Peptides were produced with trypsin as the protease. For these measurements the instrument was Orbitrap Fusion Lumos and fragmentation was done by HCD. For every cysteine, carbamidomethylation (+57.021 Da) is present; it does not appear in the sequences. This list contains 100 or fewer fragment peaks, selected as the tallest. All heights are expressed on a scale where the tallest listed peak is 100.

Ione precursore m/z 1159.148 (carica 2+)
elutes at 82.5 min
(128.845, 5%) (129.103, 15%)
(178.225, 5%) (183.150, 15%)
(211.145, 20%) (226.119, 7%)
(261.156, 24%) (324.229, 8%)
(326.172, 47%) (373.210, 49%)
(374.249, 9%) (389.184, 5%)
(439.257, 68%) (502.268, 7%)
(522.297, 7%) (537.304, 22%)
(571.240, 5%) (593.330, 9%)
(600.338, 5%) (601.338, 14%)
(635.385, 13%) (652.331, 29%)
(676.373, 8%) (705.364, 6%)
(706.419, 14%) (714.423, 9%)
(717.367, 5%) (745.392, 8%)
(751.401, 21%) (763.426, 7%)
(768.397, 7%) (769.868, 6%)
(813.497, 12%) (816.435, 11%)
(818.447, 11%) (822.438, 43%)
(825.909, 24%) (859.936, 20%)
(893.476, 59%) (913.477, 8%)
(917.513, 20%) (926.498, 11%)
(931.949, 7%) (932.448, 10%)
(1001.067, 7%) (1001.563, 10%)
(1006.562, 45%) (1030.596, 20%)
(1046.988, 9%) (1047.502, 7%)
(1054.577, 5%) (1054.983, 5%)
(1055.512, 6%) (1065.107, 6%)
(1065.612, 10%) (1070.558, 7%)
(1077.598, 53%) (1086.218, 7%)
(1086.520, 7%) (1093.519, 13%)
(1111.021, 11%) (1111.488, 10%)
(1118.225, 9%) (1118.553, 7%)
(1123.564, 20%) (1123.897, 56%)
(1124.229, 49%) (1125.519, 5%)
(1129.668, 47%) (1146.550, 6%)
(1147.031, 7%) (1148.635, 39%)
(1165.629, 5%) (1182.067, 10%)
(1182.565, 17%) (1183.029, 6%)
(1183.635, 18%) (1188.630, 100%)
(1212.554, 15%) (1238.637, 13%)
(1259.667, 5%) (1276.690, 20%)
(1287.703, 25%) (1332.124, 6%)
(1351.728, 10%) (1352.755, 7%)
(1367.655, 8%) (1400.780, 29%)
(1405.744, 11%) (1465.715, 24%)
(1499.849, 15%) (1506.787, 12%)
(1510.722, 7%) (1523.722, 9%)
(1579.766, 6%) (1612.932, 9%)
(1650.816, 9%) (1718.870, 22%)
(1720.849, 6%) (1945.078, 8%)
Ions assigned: y11+ (1188.630) | b20-NH3++ (1077.598) | y3+ (373.210) | b10+ (1129.668) | VPE internal (326.172) | y13+ (1400.780) | y12+ (1287.703) | b9+ (1030.596) | b8+ (917.513) | y1-H2O+ (129.103) | y14+ (1499.849) | PQYLV internal (601.338) | b7+ (818.447) | y18++ M+1 (1001.563) | y19++ M+1 (1065.612) | PQYLVL internal (714.423) | y15+ (1612.932) | y7-H2O+ (745.392) | b18+ (1945.078) | PQYL internal (502.268) | y18++ (1001.067) | b6+ (705.364) | y19++ (1065.107) | PQY internal (389.184) | y6+ (600.338)
Candidate: TSKPQYLVLVPSQLYAGVPEK
Match confidence: probable
Could also be: none
Share of listed intensity explained: 33%
Bond coverage: 9 of 20
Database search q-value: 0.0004
Observed mass: 2316.281 Da
Stretches of unproven order: T1-S2, P4-Y6, P11-Y15, A16-V18, P19-K21